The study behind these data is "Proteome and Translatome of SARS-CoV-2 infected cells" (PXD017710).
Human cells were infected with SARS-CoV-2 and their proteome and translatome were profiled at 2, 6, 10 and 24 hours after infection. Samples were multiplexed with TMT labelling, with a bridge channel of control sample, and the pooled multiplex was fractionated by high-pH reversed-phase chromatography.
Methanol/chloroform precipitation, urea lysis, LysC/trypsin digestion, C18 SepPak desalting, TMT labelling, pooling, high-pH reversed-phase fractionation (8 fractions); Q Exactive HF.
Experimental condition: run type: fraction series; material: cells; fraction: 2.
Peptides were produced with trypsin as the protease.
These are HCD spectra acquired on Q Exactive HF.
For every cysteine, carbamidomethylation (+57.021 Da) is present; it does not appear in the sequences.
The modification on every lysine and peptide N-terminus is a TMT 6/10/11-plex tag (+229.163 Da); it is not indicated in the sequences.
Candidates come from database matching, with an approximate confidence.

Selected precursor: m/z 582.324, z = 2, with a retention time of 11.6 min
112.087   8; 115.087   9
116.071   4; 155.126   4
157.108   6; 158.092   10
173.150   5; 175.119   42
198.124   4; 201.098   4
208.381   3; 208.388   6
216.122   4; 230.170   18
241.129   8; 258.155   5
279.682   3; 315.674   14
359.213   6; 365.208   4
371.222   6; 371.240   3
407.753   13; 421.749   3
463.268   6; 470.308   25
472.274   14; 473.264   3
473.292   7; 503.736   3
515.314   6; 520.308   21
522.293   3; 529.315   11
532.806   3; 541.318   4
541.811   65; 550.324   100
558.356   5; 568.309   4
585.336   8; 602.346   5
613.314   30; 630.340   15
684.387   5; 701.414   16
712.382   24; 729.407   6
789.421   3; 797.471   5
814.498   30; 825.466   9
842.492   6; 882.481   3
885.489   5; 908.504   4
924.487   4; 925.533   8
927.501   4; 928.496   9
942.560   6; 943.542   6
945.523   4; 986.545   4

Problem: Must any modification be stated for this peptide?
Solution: Yes, the following: oxidation on M6.

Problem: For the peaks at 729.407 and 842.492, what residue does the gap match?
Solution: It works out to 113.085, which fits leucine or isoleucine (L/I) (residue mass 113.084).

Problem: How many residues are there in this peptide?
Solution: It has 7 residues.

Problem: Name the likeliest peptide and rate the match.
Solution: ERDVIM[+15.9949]R
Est. probability: 99%
Other candidates: none

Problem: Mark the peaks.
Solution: 112.087 is R-NH3 immonium; 157.108 is y1-H2O; 158.092 is y1-NH3; 175.119 is y1; 230.170 is whole tag; 258.155 is y2-CH4SO; 359.213 is b1; 365.208 is b4++; 371.240 is y3-CH4SO; 421.749 is b5++; 470.308 is y4-CH4SO; 515.314 is b2; 550.324 is prec-CH4SO++; 585.336 is y5-CH4SO; 602.346 is a3; 613.314 is b3-NH3; 630.340 is b3; 701.414 is a4; 712.382 is b4-NH3; 729.407 is b4; 814.498 is a5; 825.466 is b5-NH3; 842.492 is b5; 925.533 is b6-CH4SO

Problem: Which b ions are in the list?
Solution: b1, b2, b3, b4 and b5.

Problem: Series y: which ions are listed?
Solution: y1.

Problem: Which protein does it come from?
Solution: Eukaryotic initiation factor 4A-I (EIF4A1, P60842), residues 310 to 316 (shared; other genes: 1).

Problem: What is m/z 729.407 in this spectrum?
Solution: m/z 729.407, ion b4, the first 4 residues (ERDV), charge 1+.